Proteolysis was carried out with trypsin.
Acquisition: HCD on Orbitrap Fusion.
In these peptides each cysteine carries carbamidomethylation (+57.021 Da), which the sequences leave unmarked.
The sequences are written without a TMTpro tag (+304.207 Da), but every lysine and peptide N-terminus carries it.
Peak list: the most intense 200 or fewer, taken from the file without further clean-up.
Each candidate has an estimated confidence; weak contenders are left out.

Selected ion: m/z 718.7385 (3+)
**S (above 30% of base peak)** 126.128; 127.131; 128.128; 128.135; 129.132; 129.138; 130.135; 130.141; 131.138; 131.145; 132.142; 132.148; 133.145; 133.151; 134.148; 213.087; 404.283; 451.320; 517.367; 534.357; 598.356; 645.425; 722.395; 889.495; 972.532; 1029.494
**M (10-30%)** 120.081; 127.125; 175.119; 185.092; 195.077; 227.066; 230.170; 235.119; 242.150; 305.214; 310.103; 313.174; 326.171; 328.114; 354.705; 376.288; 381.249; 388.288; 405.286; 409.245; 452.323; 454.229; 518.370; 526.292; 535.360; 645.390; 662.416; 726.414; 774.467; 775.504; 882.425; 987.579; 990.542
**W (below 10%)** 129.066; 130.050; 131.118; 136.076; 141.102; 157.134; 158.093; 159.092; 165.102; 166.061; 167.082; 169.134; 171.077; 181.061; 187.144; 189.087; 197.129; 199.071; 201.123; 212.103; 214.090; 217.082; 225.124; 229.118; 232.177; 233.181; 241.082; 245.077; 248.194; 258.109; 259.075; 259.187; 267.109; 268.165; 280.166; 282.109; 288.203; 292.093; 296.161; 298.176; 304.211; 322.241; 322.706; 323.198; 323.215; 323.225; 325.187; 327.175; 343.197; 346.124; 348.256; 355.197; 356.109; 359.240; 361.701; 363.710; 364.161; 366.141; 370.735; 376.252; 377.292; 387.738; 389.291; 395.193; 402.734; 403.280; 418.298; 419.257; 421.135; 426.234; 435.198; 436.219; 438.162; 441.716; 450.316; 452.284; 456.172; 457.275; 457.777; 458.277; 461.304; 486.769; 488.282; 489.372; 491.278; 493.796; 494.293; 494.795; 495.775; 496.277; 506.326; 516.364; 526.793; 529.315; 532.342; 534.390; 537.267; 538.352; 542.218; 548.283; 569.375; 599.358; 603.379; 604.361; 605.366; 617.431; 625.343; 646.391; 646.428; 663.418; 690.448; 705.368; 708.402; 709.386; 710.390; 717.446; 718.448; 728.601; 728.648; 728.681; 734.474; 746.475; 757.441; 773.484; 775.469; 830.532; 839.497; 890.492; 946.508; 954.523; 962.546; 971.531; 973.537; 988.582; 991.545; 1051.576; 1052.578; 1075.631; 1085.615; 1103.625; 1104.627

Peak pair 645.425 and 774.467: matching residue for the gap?
The interval measures 129.042 and matches glutamate (E), residue mass 129.043.

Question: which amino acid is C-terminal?
K, that is, lysine.

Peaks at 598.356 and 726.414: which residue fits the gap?
gap=128.058; residue=glutamine (Q); residue mass=128.059

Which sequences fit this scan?
VLQEDTLPDLQM[Oxidation]K
Certainty: high, 99%

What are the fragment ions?
126.128 -> reporter ion | 127.125 -> reporter ion | 127.131 -> reporter ion | 128.128 -> reporter ion | 128.135 -> reporter ion | 129.132 -> reporter ion | 129.138 -> reporter ion | 130.135 -> reporter ion | 130.141 -> reporter ion | 131.138 -> reporter ion | 131.145 -> reporter ion | 132.142 -> reporter ion | 132.148 -> reporter ion | 133.145 -> reporter ion | 133.151 -> reporter ion | 134.148 -> reporter ion | 305.214 -> tag ion | 326.171 -> internal LPD | 327.175 -> internal LPD isotope | 328.114 -> internal EDT-H2O | 346.124 -> internal EDT | 355.197 -> y3-NH3++ | 363.710 -> y3++ | 376.288 -> a1 | 377.292 -> a1 isotope | 404.283 -> b1 | 405.286 -> b1 isotope | 451.320 -> y1 | 452.323 -> y1 isotope | 454.229 -> internal PDLQ | 489.372 -> a2 | 494.293 -> y6-CH4SO++ | 494.795 -> y6-CH4SO++ isotope | 517.367 -> b2 | 518.370 -> b2 isotope | 526.292 -> y6++ | 526.793 -> y6++ isotope | 534.357 -> y2-CH4SO | 535.360 -> y2-CH4SO isotope | 598.356 -> y2 | 599.358 -> y2 isotope | 617.431 -> a3 | 645.425 -> b3 | 646.428 -> b3 isotope | 662.416 -> y3-CH4SO | 663.418 -> y3-CH4SO isotope | 708.402 -> y3-H2O | 709.386 -> y3-NH3 | 710.390 -> y3-NH3 isotope | 726.414 -> y3 | 746.475 -> a4 | 757.441 -> b4-NH3 | 774.467 -> b4 | 775.469 -> b4 isotope | 775.504 -> y4-CH4SO | 839.497 -> y4 | 889.495 -> b5 | 890.492 -> b5 isotope | 954.523 -> y5 | 962.546 -> a6 | 972.532 -> b6-H2O | 973.537 -> b6-H2O isotope | 987.579 -> y6-CH4SO | 988.582 -> y6-CH4SO isotope | 990.542 -> b6 | 991.545 -> b6 isotope | 1051.576 -> y6 | 1052.578 -> y6 isotope | 1075.631 -> a7 | 1085.615 -> b7-H2O | 1103.625 -> b7 | 1104.627 -> b7 isotope